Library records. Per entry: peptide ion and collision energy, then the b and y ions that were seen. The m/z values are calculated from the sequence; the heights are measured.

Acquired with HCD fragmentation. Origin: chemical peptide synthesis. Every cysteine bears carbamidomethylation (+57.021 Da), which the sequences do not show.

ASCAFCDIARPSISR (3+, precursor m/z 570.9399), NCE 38
159.0764 [21] [b2]; 175.1190 [45] [y1]; 280.1635 [3] [y5^2]; 319.1071 [5] [b3]; 358.2141 [4] [y6^2]
393.7327 [5] [y7^2]; 450.2747 [48] [y8^2]; 507.7882 [22] [y9^2]; 559.3198 [35] [y5]; 587.8035 [44] [y10^2]
661.3377 [88] [y11^2]; 696.8563 [100] [y12^2]; 776.8716 [36] [y13^2]; 820.3876 [7] [y14^2]

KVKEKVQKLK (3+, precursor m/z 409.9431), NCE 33
147.1128 [68] [y1]; 228.1707 [21] [b2]; 260.1969 [26] [y2]; 485.3082 [33] [b4]; 500.8293 [65] [y8^2]
516.3504 [51] [y4]; 541.3582 [29] [b9^2]; 550.3635 [100] [y9^2]; 615.4188 [36] [y5]; 743.5138 [37] [y6]
872.5564 [63] [y7]

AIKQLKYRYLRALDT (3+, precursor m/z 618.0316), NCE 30
120.0655 [5] [y1]; 185.1284 [9] [b2]; 235.0925 [2] [y2]; 313.2234 [1] [b3]; 441.2820 [4] [b4]
501.3164 [2] [b8^2]; 575.3148 [1] [y5]; 585.8170 [5] [y9^2]; 649.8644 [8] [y10^2]; 706.4064 [27] [y11^2]
770.4357 [67] [y12^2]; 834.4832 [100] [y13^2]; 851.4622 [2] [y7]; 867.0147 [1] [b14^2]; 891.0253 [3] [y14^2]

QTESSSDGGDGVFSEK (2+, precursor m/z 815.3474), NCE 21
147.1128 [18] [y1]; 230.1135 [39] [b2]; 276.1554 [19] [y2]; 359.1561 [20] [b3]; 363.1874 [70] [y3]
446.1881 [20] [b4]; 510.2558 [100] [y4]; 533.2202 [12] [b5]; 592.7570 [8] [y12^2]; 609.3243 [4] [y5]
620.2522 [3] [b6]; 636.2729 [21] [y13^2]; 666.3457 [38] [y6]; 700.7943 [19] [y14^2]; 735.2792 [24] [b7]
751.3181 [10] [y15^2]; 781.3727 [19] [y7]; 792.3006 [2] [b8]; 838.3941 [30] [y8]; 895.4156 [97] [y9]
964.3490 [10] [b10]; 1010.4425 [60] [y10]; 1097.4746 [93] [y11]; 1120.4388 [13] [b12]; 1184.5066 [58] [y12]
1267.5073 [10] [b13]; 1271.5386 [56] [y13]; 1400.5812 [38] [y14]; 1483.5819 [3] [b15]; 1501.6289 [3] [y15]